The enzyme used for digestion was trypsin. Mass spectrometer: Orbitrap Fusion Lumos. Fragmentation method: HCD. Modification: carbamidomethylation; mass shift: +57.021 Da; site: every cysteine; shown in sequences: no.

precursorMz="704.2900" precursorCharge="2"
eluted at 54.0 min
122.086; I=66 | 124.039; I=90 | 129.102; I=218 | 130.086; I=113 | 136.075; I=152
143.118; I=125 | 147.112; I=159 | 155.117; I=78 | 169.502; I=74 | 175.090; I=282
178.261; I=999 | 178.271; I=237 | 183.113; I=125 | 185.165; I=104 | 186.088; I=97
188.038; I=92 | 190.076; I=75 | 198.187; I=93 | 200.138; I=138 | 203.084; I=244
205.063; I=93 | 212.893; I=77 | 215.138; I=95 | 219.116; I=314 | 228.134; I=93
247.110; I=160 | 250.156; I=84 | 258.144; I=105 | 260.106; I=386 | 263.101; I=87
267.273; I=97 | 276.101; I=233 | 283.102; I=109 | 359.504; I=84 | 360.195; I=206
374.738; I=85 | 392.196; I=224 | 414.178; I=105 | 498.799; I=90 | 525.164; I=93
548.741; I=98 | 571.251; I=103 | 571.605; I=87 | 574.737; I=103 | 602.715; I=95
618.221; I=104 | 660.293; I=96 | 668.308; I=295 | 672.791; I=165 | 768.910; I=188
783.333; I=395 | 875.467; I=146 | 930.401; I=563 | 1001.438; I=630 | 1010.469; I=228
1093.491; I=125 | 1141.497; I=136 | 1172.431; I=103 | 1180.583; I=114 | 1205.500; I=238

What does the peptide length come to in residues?
It has 12 residues.

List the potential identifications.
MAGM(ox)AFDFENMK
ID confidence: 99%
Other candidates: none in contention

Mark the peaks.
129.102 [y1-H2O] | 130.086 [y1-NH3] | 147.112 [y1] | 175.090 [a2] | 203.084 [b2] | 260.106 [b3] | 276.101 [AGM(ox) internal] | 392.196 [y3] | 414.178 [b5-CH4SO] | 574.737 [y9 2+] | 668.308 [y5] | 783.333 [y6] | 930.401 [y7] | 1001.438 [y8] | 1141.497 [y10-CH4SO] | 1205.500 [y10]

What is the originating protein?
Rab GDP dissociation inhibitor (GDI1, A0A2I3NBC2, Papio anubis), residues 501 to 512.

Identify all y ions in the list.
y1, y3, y5, y6, y7, y8, y9 and y10.

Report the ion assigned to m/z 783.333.
The peak at m/z 783.333 is assigned to y6, which represents the last 6 residues (DFENMK), charge 1+.